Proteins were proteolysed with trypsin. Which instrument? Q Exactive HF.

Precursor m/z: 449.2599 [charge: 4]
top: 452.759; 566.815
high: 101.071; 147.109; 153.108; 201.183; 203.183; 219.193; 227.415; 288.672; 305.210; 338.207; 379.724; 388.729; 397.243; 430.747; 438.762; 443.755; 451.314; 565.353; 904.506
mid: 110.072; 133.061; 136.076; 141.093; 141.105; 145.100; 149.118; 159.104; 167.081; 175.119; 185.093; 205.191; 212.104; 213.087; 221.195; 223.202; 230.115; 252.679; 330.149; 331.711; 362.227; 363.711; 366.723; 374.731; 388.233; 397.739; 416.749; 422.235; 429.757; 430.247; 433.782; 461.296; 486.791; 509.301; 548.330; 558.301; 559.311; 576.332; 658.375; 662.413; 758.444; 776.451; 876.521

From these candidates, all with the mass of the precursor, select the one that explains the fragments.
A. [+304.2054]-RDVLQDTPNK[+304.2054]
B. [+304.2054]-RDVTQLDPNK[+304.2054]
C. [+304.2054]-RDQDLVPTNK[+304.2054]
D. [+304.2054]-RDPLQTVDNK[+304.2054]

B = [+304.2054]-RDVTQLDPNK[+304.2054]. How many b and y ions does each candidate match? 8 for A, 13 for B, 4 for C and 4 for D.

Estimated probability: 99%
Fragment matches: immonium Q (101.071) | int. DP-CO (185.093) | int. DP (213.087) | b2++ (288.672) | cleaved tag (305.210) | y3++ (331.711) | b3++ (338.207) | b4-H2O++ (379.724) | b4++ (388.729) | b5-H2O++ (443.755) | y1+ (451.314) | b5++ (452.759) | b6++ (509.301) | y2-NH3+ (548.330) | b7-NH3++ (558.301) | b2-NH3+ (559.311) | y2+ (565.353) | b7++ (566.815) | b2+ (576.332) | b3-NH3+ (658.375) | y3+ (662.413) | b4-H2O+ (758.444) | b4+ (776.451) | b5+ (904.506)